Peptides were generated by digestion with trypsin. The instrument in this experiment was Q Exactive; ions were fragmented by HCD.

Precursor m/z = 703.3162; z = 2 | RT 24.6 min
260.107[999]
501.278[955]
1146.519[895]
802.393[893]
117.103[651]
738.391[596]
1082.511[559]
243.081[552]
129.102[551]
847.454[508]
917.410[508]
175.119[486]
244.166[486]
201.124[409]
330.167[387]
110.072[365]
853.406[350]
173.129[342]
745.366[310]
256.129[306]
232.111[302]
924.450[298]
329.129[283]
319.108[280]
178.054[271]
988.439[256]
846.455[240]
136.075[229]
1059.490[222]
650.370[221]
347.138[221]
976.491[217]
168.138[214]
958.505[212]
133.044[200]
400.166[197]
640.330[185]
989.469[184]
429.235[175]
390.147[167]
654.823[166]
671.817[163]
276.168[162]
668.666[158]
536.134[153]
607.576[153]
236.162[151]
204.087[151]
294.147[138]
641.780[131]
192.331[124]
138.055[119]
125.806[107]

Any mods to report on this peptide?
Yes. To be listed: carbamidomethylation on C2 and oxidation on M9.

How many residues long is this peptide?
13 residues long.

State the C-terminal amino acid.
Arginine, i.e. R.

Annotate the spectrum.
175.119 y1
276.168 y2
501.278 y4
745.366 y6
802.393 y7
917.410 y8
988.439 y9
1059.490 y10
1146.519 y11
260.107 b2
347.138 b3
738.391 y7-CH4SO
924.450 y9-CH4SO
329.129 b3-H2O
400.166 b4-H2O
232.111 a2
319.108 internal-C[Carbamidomethyl]SA
390.147 internal-C[Carbamidomethyl]SAA
133.044 imm C(cam)

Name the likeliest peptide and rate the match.
VC[Carbamidomethyl]SAADGPM[Oxidation]PQTR
Confidence: 0.99

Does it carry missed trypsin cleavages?
No.